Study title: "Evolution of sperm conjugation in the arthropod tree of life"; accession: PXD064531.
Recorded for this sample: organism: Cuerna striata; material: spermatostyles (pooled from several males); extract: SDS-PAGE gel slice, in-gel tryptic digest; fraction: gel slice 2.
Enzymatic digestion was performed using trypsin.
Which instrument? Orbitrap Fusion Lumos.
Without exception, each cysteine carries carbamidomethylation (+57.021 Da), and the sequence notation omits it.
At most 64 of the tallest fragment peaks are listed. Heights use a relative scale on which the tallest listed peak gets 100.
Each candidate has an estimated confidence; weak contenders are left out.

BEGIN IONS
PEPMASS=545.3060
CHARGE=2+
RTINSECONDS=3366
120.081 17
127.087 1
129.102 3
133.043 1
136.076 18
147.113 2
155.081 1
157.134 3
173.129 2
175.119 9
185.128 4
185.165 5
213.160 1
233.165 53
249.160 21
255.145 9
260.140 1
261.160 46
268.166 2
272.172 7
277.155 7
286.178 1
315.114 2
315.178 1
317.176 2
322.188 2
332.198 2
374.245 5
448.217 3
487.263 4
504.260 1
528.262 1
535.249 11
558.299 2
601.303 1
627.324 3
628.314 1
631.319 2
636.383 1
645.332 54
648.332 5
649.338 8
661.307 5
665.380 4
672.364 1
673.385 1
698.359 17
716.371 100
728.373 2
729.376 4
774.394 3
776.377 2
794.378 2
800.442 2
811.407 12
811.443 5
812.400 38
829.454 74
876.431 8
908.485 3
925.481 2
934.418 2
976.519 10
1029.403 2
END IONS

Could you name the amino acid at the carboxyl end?
R, that is, arginine.

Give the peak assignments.
175.119 -> y(1) +R, 272.172 -> y(2) +P, 487.263 -> y(4) +SQ, 645.332 -> y(6) +TG, 716.371 -> y(7) +A, 829.454 -> y(8) +I, 976.519 -> y(9) +F, 261.160 -> b(2) +LF, 374.245 -> b(3) +I, 255.145 -> y(2)-NH3, 627.324 -> y(6)-H2O, 698.359 -> y(7)-H2O, 811.443 -> y(8)-H2O, 233.165 -> a(2), 157.134 -> int. IA-CO, 185.128 -> int. IA, 268.166 -> int. IAT-H2O, 286.178 -> int. IAT, 332.198 -> int. FIA, 120.081 -> immonium F

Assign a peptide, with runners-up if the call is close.
LFIATGSQPR - secure

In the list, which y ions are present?
y1, y2, y4, y6, y7, y8 and y9.

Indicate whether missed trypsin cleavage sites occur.
Zero.